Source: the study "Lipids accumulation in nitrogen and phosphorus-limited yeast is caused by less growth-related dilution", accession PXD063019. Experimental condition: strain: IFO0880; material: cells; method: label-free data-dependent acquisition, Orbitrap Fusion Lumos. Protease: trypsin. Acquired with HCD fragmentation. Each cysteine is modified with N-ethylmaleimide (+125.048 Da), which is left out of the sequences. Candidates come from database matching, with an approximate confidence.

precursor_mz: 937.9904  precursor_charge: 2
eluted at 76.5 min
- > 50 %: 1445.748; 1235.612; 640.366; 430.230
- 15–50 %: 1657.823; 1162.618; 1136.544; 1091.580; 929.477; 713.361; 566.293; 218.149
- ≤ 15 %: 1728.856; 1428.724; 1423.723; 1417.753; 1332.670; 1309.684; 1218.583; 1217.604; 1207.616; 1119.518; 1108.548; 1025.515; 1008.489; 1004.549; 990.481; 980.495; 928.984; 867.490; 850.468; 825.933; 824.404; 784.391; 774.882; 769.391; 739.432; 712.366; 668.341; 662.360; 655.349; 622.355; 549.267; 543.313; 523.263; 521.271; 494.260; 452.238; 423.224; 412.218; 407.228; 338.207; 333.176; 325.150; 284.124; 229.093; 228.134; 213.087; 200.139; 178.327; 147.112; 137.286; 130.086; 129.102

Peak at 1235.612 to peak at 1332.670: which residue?
Delta = 97.058; match: proline (P) (residue mass 97.053).

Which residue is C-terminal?
Lysine, symbol K.

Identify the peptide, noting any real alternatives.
{"(pyro)-QLLNNFASHQVPLPDAK": 0.99}

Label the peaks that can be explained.
y1 = 147.112 | y2 = 218.149 | y3 = 333.176 | y4 = 430.230 | y5 = 543.313 | y6 = 640.366 | y7 = 739.432 | y8 = 867.490 | y9 = 1004.549 | y10 = 1091.580 | y11 = 1162.618 | y12 = 1309.684 | y12++ = 655.349 | y13 = 1423.723 | y13++ = 712.366 | y14++ = 769.391 | y15++ = 825.933 | b3 = 338.207 | b5 = 566.293 | b6 = 713.361 | b7 = 784.391 | b9 = 1008.489 | b10 = 1136.544 | b11 = 1235.612 | b12 = 1332.670 | b13 = 1445.748 | b15 = 1657.823 | b16 = 1728.856 | y1-H2O = 129.102 | y1-NH3 = 130.086 | y2-H2O = 200.139 | y4-H2O = 412.218 | y6-H2O = 622.355 | y8-NH3 = 850.468 | y9-NH3++ = 494.260 | b5-NH3 = 549.267 | b9-H2O = 990.481 | b10-NH3 = 1119.518 | b11-H2O = 1217.604 | b11-NH3 = 1218.583 | b13-NH3 = 1428.724 | a9 = 980.495 | a10 = 1108.548 | a11 = 1207.616 | a13 = 1417.753 | precursor-H2O++ = 928.984 | precursor-NH3++ = 929.477 | int PD = 213.087 | int LN = 228.134 | int NN = 229.093 | int PDA = 284.124 | int PLPD = 423.224

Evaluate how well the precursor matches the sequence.
Calculated m/z 937.9916 implies an error of -1.3 ppm.

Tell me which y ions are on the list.
y1, y2, y3, y4, y5, y6, y7, y8, y9, y10, y11, y12, y13, y14 and y15.

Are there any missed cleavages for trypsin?
The peptide contains none.

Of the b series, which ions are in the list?
b3, b5, b6, b7, b9, b10, b11, b12, b13, b15 and b16.